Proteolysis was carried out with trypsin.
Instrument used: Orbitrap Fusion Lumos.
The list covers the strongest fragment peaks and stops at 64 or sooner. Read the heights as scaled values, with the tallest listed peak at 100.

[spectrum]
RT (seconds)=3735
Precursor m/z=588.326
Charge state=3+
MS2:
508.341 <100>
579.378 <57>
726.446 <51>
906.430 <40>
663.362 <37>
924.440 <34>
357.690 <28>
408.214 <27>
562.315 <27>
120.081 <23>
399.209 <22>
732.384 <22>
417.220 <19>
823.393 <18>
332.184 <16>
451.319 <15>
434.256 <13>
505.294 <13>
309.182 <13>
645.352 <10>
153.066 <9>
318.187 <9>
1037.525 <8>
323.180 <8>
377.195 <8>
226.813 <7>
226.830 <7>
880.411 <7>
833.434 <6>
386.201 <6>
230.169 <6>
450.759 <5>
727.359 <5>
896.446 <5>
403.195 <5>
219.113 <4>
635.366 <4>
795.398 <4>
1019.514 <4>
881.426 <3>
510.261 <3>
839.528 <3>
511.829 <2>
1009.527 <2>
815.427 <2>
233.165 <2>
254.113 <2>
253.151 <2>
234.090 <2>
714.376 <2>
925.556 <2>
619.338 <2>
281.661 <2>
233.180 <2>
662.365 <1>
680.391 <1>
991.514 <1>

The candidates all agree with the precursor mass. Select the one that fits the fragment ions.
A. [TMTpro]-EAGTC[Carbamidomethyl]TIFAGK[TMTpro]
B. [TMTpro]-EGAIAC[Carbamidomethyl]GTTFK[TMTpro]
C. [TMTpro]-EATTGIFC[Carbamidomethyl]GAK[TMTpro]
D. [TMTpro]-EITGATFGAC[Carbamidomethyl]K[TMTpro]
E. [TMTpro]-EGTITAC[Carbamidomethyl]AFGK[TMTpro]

Which one? A, [TMTpro]-EAGTC[Carbamidomethyl]TIFAGK[TMTpro].

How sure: 0.99
Annotation: 120.081 F immonium | 219.113 internal FA | 434.256 b1 | 451.319 y1 | 505.294 b2 | 508.341 y2 | 562.315 b3 | 579.378 y3 | 635.366 a4 | 645.352 b4-18 | 663.362 b4 | 726.446 y4 | 795.398 a5 | 823.393 b5 | 839.528 y5 | 896.446 a6 | 906.430 b6-18 | 924.440 b6 | 1009.527 a7 | 1019.514 b7-18 | 1037.525 b7